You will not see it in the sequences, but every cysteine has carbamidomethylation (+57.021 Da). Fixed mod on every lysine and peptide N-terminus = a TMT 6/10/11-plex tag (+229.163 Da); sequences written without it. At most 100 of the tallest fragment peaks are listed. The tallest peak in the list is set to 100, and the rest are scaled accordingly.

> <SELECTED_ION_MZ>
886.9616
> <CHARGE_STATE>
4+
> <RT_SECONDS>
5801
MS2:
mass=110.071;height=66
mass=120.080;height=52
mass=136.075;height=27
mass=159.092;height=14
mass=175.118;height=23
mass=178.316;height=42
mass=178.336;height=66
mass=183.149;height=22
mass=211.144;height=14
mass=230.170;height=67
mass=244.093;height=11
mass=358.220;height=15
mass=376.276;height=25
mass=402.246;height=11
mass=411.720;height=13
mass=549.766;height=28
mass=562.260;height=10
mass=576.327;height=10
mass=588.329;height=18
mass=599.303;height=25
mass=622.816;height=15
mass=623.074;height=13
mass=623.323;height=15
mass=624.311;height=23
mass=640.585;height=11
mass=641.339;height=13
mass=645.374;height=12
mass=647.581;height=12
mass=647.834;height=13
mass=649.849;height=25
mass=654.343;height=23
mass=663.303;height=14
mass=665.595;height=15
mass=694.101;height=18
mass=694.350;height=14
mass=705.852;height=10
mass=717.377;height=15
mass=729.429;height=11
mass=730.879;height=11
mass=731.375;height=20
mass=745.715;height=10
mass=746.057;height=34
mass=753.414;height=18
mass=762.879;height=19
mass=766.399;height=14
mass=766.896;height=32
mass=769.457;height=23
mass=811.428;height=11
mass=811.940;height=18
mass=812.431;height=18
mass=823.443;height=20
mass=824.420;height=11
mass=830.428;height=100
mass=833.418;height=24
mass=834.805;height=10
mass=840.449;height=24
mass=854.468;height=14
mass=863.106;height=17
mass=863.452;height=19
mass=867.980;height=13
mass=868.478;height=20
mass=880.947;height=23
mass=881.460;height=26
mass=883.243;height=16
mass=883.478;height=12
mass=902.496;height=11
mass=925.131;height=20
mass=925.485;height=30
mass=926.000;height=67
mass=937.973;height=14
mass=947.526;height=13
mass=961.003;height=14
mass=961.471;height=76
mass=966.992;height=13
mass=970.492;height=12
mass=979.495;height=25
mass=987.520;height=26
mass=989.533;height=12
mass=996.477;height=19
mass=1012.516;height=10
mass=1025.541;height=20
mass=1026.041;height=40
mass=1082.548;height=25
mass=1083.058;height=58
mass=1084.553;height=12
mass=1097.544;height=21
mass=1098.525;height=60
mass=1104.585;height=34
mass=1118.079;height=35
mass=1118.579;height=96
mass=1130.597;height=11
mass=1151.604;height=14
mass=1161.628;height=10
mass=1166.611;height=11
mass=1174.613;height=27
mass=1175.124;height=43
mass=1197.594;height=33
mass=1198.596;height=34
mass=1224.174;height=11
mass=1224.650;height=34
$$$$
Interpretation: GYGFVSFYNKLDAENAIVHMGGQWLGGR
Probability: 99%
Modified residues: only the fixed ones
Monoisotopic mass: 3543.8127 Da
Explained intensity: 45%
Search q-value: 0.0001
Stretches of unproven order: G1-F4, Y8-K10, G21-Q23, L25-G27
Fragment assignments:
* 175.118 = y1
* 402.246 = y4
* 588.329 = y5
* 830.428 = y8
* 961.471 = y9
* 1098.525 = y10
* 549.766 = y10^2
* 1197.594 = y11
* 599.303 = y11^2
* 654.343 = b4
* 753.414 = b5
* 840.449 = b6
* 987.520 = b7
* 811.428 = b10^2
* 867.980 = b11^2
* 925.485 = b12^2
* 961.003 = b13^2
* 1025.541 = b14^2
* 1082.548 = b15^2
* 1118.079 = b16^2
* 1174.613 = b17^2
* 1224.174 = b18^2
* 110.071 = immonium H
* 120.080 = immonium F
* 136.075 = immonium Y
* 159.092 = immonium W
* 230.170 = tag ion
* 868.478 = b11^2 M+1
* 1026.041 = b14^2 M+1
* 1083.058 = b15^2 M+1
* 1175.124 = b17^2 M+1
* 1198.596 = y11 M+1

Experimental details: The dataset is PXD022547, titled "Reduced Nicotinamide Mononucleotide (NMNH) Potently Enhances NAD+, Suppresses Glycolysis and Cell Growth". The sample derives from Homo sapiens. The sample: material: cultured cells. Protein digestion was performed with trypsin. The instrument was Orbitrap Fusion Lumos, and the fragmentation method was HCD.